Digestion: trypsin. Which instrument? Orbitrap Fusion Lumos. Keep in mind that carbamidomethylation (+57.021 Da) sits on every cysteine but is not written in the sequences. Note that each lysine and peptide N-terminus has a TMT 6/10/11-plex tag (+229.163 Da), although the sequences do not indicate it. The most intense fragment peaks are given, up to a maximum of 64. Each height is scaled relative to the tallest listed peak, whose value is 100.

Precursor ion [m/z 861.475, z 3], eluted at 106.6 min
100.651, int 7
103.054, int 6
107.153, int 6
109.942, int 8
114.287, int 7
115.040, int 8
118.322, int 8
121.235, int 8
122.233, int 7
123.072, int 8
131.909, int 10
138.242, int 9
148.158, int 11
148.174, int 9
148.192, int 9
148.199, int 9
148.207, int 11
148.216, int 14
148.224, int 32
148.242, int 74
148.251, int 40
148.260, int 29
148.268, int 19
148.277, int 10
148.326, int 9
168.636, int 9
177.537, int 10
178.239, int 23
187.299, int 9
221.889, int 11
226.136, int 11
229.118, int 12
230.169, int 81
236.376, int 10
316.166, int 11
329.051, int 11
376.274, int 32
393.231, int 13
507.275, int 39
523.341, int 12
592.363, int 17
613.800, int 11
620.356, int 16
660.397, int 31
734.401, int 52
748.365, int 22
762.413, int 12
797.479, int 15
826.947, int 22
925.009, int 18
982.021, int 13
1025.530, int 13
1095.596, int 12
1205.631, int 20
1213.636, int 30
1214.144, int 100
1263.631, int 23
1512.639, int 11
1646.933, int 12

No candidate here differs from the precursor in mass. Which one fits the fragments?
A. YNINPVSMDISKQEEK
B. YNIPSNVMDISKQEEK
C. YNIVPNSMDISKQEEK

Choice A (YNINPVSMDISKQEEK). b and y ions matched: 12 for A, 9 for B and 10 for C.

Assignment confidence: confident
Matched peaks: 230.169: tag ion; 734.401: b4+; 507.275: b2+; 376.274: y1+; 660.397: y7++; 1263.631: b9+; 826.947: y10++; 925.009: y12++; 592.363: a3+; 620.356: b3+; 982.021: y13++; 393.231: b1+; 762.413: y4+; 1095.596: y15++